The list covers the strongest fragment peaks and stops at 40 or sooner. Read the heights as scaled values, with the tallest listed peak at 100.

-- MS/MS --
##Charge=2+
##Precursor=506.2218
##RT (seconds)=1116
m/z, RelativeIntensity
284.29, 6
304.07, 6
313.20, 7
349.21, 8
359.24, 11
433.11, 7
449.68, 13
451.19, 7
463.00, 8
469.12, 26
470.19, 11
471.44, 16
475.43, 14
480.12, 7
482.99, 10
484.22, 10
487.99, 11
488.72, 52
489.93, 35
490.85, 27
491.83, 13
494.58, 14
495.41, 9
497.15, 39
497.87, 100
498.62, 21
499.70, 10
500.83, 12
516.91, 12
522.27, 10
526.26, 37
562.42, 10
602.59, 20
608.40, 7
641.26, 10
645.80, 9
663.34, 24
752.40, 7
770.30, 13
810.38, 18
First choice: NSFTEEER
Est. probability: 99%
Theoretical neutral mass: 1010.4305 Da | Error: -1.4 ppm | Protein's organism: Eubacterium limosum | Observed mass: 1010.429 Da | Order not shown by the fragments: N1-S2, E7-R8
Annotation: y(2) (304.07); b(3) (349.21); precursor-H2O²⁺ (497.15); y(4) (562.42); y(5) (663.34); y(6) (810.38)

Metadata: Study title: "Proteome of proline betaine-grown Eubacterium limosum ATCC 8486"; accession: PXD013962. The sample is from Eubacterium limosum. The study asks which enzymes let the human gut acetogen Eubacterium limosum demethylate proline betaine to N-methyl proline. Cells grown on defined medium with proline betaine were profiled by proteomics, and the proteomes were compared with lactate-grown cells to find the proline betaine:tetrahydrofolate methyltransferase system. Sample conditions: strain: ATCC 8486; material: cells; medium: defined medium with 50 mM proline betaine; treatment: growth substrate proline betaine. Proteolysis: trypsin. Acquisition instrument: Orbitrap Fusion. Fragment m/z values are accurate only to about 0.5.